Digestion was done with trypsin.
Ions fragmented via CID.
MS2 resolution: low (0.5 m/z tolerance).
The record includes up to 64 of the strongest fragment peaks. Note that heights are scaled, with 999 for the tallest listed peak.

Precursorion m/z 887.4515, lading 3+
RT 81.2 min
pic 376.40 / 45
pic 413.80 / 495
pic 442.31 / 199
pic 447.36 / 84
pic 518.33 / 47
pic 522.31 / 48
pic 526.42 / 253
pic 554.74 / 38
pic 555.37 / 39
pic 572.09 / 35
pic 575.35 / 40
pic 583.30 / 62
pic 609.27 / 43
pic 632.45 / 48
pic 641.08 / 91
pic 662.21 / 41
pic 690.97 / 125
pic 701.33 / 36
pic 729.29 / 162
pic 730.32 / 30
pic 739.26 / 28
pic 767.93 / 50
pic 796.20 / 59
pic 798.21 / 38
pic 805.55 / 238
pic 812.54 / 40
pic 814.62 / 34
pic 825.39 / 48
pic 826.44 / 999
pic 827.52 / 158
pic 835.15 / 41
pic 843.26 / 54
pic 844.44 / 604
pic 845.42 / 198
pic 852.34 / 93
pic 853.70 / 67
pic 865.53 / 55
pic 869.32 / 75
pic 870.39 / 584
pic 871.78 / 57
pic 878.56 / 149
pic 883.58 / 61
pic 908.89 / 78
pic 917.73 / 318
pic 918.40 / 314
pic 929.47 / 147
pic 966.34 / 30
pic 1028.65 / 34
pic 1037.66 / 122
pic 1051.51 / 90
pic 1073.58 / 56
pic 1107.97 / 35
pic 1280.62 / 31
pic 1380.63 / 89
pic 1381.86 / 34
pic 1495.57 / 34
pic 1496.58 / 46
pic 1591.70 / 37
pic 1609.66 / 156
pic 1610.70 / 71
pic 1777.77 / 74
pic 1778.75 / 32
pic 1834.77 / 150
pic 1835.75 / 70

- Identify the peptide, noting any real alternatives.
  [Acetyl]-AMNYSAK[TMT6plex]DEVDGGPAGPPGGAAK[TMT6plex]
Probability correct: 99%
Close rivals: none

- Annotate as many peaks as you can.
  y2+ 447.36, y3+ 518.33, y4+ 575.35, y6+ 729.29, y7+ 826.44, y7++ 413.80, y8+ 883.58, y8++ 442.31, y10+ 1051.51, y10++ 526.42, y11++ 554.74, y12++ 583.30, y13+ 1280.62, y13++ 641.08, y16++ 812.54, b5+ 609.27, b7+ 1037.66, b10+ 1380.63, b11+ 1495.57, b13+ 1609.66, b13++ 805.55, b15+ 1777.77, b16+ 1834.77, b16++ 917.73, b17++ 966.34, b21++ 1107.97, y8-H2O+ 865.53, b6-H2O+ 662.21, b11-H2O++ 739.26, b13-H2O+ 1591.70, b16-H2O++ 908.89, y6+ M+1 730.32, y7+ M+1 827.52, b13+ M+1 1610.70, b15+ M+1 1778.75, b16+ M+1 1835.75

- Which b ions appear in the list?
  b5, b7, b10, b11, b13, b15, b16, b17 and b21.

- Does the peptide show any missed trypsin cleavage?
  missed=1; after K7.

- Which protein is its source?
  Cell cycle control protein 50A (Tmem30a, Q8VEK0), residues 2 to 24.